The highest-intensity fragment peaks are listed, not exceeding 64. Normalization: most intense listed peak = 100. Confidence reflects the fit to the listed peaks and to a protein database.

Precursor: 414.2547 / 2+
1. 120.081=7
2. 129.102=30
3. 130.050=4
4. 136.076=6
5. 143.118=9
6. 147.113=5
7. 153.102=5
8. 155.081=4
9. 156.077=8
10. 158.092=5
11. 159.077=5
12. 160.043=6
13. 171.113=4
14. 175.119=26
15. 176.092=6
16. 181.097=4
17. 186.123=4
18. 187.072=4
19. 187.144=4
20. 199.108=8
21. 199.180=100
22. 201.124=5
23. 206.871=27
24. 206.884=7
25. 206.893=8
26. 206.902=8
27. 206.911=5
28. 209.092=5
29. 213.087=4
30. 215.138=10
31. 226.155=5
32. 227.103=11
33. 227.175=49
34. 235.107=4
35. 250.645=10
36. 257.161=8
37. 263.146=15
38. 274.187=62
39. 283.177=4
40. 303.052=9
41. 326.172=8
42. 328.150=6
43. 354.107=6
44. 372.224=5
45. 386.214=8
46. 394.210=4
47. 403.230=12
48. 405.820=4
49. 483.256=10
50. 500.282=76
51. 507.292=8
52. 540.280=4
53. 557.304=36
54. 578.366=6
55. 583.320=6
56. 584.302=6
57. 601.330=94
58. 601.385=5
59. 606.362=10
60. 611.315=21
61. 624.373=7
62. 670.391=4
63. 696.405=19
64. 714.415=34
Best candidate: ILTPEVR (near certain)
Mods: none
Theoretical neutral mass: 826.4913 Da
Precursor error: +4.3 ppm
Cleavages seen: 6 of 6
Protein match: Growth/differentiation factor 15 (GDF15, Q99988)
Stretches of unproven order: none
Explained peaks: 158.092 y(1)-NH3, 171.113 int(TP-CO), 175.119 y(1), 181.097 int(TP-H2O), 187.144 int(LT-CO), 199.108 int(TP), 199.180 a(2), 209.092 int(PE-H2O), 215.138 int(LT), 227.103 int(PE), 227.175 b(2), 250.645 y(4)++, 257.161 y(2)-NH3, 274.187 y(2), 326.172 int(PEV), 328.150 int(TPE), 403.230 y(3), 483.256 y(4)-NH3, 500.282 y(4), 583.320 y(5)-H2O, 584.302 y(5)-NH3, 601.330 y(5), 696.405 y(6)-H2O, 714.415 y(6)

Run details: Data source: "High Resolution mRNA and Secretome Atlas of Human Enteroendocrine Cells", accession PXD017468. The sample under study is from Homo sapiens. The sample: material: organoid conditioned medium; treatment: forskolin; dose: 10 µM; time: 24 h secretion after 5 days differentiation; extract: 10 kDa filtrate, endogenous peptides. Digestion protease: trypsin. Fragment spectra were generated by HCD and measured on Q Exactive HF.